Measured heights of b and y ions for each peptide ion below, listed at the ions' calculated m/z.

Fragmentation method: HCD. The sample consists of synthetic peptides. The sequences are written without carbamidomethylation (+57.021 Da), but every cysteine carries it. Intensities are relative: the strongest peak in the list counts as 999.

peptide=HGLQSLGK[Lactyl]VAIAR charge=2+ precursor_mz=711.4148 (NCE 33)
175.119 327 y(1)
195.088 950 b(2)
246.156 79 y(2)
308.172 364 b(3)
359.240 50 y(3)
430.277 117 y(4)
436.230 251 b(4)
496.780 41 b(9)^2+
523.262 91 b(5)
529.346 62 y(5)
636.346 69 b(6)
729.462 61 y(6)
786.483 547 y(7)
893.484 73 b(8)
899.567 227 y(8)
986.599 795 y(9)
992.552 58 b(9)
1063.589 96 b(10)
1114.658 693 y(10)
1227.742 506 y(11)
1284.763 999 y(12)

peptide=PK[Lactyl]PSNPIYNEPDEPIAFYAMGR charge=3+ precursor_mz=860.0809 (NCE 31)
175.119 174 y(1)
232.140 155 y(2)
298.176 385 b(2)
298.656 38 b(5)^2+
347.182 423 b(6)^2+
363.181 66 y(3)
395.229 13 b(3)
403.724 150 b(7)^2+
408.197 29 y(7)^2+
434.218 205 y(4)
482.261 72 b(4)
485.256 94 b(8)^2+
513.266 107 y(9)^2+
542.277 44 b(9)^2+
596.304 999 b(5)
597.281 602 y(5)
606.798 119 b(10)^2+
635.300 16 y(11)^2+
655.325 37 b(11)^2+
683.827 233 y(12)^2+
693.357 56 b(6)
744.350 322 y(6)
748.348 21 y(13)^2+
806.441 340 b(7)
815.387 394 y(7)
825.886 31 b(14)^2+
928.471 184 y(8)
969.504 176 b(8)
1025.524 818 y(9)
1048.991 11 y(18)^2+
1073.012 13 b(18)^2+
1083.547 45 b(9)
1154.566 315 y(10)
1212.589 133 b(10)
1269.593 90 y(11)
1366.646 732 y(12)
1495.689 19 y(13)
1553.712 18 b(13)
1609.732 87 y(14)
1772.795 37 y(15)

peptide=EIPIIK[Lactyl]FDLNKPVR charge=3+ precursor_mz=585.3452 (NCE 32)
175.119 392 y(1)
243.134 246 b(2)
274.187 41 y(2)
363.735 195 y(6)^2+
371.240 738 y(3)
421.248 7 y(7)^2+
494.782 69 y(8)^2+
566.355 18 b(5)
594.840 330 y(9)^2+
613.378 243 y(5)
651.382 999 y(10)^2+
707.924 106 y(11)^2+
726.462 112 y(6)
756.451 440 y(12)^2+
841.489 79 y(7)
988.557 483 y(8)
1188.674 132 y(9)
1301.758 74 y(10)

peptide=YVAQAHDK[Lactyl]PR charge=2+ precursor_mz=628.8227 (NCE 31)
175.119 98 y(1)
263.139 582 b(2)
272.172 189 y(2)
334.176 172 b(3)
362.690 151 y(5)^2+
393.182 8 b(7)^2+
398.209 161 y(6)^2+
462.235 188 b(4)
462.238 188 y(7)^2+
472.288 372 y(3)
497.757 999 y(8)^2+
533.272 78 b(5)
547.291 217 y(9)^2+
587.315 350 y(4)
670.331 45 b(6)
724.374 583 y(5)
785.358 51 b(7)
795.411 577 y(6)
923.469 233 y(7)
985.474 32 b(8)
994.506 652 y(8)
1082.526 1 b(9)
1093.575 52 y(9)

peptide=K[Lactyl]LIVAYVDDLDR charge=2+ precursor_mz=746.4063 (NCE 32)
175.119 616 y(1)
290.146 14 y(2)
314.207 858 b(2)
403.230 140 y(3)
427.292 737 b(3)
448.211 8 y(7)^2+
518.257 119 y(4)
526.360 26 b(4)
545.295 13 b(9)^2+
597.397 33 b(5)
633.284 125 y(5)
732.352 217 y(6)
895.416 504 y(7)
966.453 999 y(8)
1065.521 831 y(9)
1178.605 787 y(10)
1291.689 79 y(11)